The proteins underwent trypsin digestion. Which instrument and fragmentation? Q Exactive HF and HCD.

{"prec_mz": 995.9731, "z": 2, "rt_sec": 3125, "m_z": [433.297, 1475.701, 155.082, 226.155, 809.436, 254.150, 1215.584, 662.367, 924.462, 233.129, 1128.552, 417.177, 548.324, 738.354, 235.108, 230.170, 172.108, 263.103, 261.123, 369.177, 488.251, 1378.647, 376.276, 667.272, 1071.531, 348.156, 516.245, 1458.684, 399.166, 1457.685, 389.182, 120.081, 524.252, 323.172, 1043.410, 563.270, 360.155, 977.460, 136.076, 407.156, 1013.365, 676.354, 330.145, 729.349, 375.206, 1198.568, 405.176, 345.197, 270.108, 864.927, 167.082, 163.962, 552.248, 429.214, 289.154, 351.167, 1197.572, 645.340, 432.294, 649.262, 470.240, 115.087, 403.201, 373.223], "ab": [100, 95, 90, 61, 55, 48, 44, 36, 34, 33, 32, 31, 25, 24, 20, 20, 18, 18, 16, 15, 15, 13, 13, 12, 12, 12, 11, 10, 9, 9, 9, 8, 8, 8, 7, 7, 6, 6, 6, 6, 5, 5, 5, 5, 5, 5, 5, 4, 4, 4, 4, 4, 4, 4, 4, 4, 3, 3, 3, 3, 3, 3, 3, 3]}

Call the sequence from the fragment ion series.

The precursor ion (m/z 995.9731, charge 2+) has a neutral mass of 1989.932 Da.

y ladder, starting at 19.018 for water plus a proton, read from the C-terminus:
y1 376.276: +357.258 = K(+229.16)
y2 433.297: +57.021 = G
y3 548.324: +115.027 = D
y4 662.367: +114.043 = N
y5 809.436: +147.069 = F
y6 924.462: +115.026 = D
y7 1071.531: +147.069 = F
y8 1128.552: +57.021 = G
y9 1215.584: +87.032 = S
y10 1378.647: +163.063 = Y
y11 1475.701: +97.054 = P
From the final y ion to the whole peptide (MH+): 515.24 = an unresolved gap

b series, reading in from the N-terminus, initial value a proton (1.007):
b2 263.103: +262.096 = possibly D + F, or M + M (order not shown)
b3 360.155: +97.052 = P
b4 417.177: +57.022 = G
b5 516.245: +99.068 = V

So far the sequence reads [262.096 Da]PGVPYSGFDFNDGK[TMT6plex], with masses in place of the unread parts.

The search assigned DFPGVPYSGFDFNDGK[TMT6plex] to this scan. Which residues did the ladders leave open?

Gap 262.096 -> DF (262.095)
The whole peptide comes to 1989.931 Da, against 1989.932 measured.

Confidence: 99%
Annotated peaks:
y1: 376.276
y2: 433.297
y3: 548.324
y4: 662.367
y5: 809.436
y6: 924.462
y7: 1071.531
y8: 1128.552
y9: 1215.584
y10: 1378.647
y11: 1475.701
y11++: 738.354
y14++: 864.927
b2: 263.103
b3: 360.155
b4: 417.177
b5: 516.245
y4-NH3: 645.340
y9-H2O: 1197.572
y9-NH3: 1198.568
y11-H2O: 1457.685
y11-NH3: 1458.684
y11-H2O++: 729.349
b4-H2O: 399.166
a2: 235.108
a4: 389.182
a5: 488.251
internal PG: 155.082
internal PY-CO: 233.129
internal PGV: 254.150
internal PY: 261.123
internal PYS-H2O: 330.145
internal PYS: 348.156
internal PYSG: 405.176
internal SGFD: 407.156
internal PYSGF: 552.248
internal PYSGFD: 667.272
F immonium: 120.081
Y immonium: 136.076
tag ion: 230.170